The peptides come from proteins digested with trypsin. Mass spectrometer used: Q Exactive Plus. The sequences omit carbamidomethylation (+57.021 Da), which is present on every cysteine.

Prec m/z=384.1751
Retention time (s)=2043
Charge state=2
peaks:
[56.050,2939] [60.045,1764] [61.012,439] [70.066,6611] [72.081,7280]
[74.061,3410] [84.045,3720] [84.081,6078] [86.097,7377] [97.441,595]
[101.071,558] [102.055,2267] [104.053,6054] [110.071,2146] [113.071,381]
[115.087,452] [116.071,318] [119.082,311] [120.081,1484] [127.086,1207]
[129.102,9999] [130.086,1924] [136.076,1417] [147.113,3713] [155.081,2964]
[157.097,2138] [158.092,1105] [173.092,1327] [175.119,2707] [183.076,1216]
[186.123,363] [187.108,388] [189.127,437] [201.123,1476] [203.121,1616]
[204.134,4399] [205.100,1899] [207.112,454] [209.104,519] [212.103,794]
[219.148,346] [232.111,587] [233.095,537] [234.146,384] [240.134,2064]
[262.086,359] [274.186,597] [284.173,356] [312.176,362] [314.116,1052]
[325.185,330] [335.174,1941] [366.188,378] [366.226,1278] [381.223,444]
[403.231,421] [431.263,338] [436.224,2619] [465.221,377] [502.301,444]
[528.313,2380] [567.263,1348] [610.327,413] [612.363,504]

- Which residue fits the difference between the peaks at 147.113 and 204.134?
  The interval measures 57.021 and matches glycine (G), residue mass 57.021.

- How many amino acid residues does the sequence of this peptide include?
  It contains 7 residues.

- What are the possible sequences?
  EAMTMGK
Certainty: 98%
Not ruled out: n/a

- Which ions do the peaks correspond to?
  147.113 = y1+, 204.134 = y2+, 335.174 = y3+, 436.224 = y4+, 567.263 = y5+, 129.102 = y1-H2O+, 130.086 = y1-NH3+, 186.123 = y2-H2O+, 187.108 = y2-NH3+, 183.076 = b2-H2O+, 314.116 = b3-H2O+, 102.055 = a1+, 173.092 = a2+, 74.061 = Imm-T, 84.045 = Imm-E-H2O, 84.081 = Imm-K-NH3, 104.053 = Imm-M

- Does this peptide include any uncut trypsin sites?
  None.

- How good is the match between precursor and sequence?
  Computed m/z 384.1749, giving +0.4 ppm error.